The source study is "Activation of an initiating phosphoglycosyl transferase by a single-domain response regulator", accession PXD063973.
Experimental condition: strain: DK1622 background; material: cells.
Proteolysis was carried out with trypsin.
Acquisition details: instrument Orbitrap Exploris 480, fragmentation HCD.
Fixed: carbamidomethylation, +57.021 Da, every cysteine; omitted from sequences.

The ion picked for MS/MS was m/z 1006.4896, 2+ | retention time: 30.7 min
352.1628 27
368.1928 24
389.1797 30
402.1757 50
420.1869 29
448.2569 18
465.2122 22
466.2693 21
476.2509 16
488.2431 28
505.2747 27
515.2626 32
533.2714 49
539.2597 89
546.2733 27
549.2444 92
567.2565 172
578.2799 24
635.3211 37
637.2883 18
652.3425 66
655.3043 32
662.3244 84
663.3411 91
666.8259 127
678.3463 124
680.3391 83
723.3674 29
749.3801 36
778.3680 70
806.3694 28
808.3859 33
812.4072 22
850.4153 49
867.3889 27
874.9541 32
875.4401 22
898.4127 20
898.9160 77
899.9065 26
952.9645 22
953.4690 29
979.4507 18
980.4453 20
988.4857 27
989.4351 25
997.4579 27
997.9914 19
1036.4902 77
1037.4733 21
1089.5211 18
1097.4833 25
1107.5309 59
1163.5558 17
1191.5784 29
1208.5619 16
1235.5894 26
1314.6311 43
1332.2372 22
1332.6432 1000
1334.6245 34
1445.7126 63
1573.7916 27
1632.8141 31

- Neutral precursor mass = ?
  2010.965 Da, where the mass equals 2 times (m/z − 1.00728).

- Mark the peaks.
  y4 = 466.27 | y6 = 678.35 | y7 = 749.38 | y10 = 1036.49 | y11 = 1107.53 | y12 = 1235.59 | y13 = 1332.64 | y13++ = 666.83 | y14 = 1445.71 | y14++ = 723.37 | y16 = 1573.79 | b3 = 352.16 | b6 = 567.26 | b7 = 680.34 | b14 = 1334.62 | y4-H2O = 448.26 | y11-H2O = 1089.52 | y13-H2O = 1314.63 | b6-H2O = 549.24 | b7-H2O = 662.32 | a6 = 539.26 | a7 = 652.34 | precursor-NH3++ = 997.99

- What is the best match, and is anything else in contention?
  {"GFFSGAIPQAGETAPDFTAK": "99%"}

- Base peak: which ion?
  m/z: 1332.6432 | Ion: y13 | Description: the last 13 residues (PQAGETAPDFTAK), charge 1+

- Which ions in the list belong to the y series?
  y4, y6, y7, y10, y11, y12, y13, y14 and y16.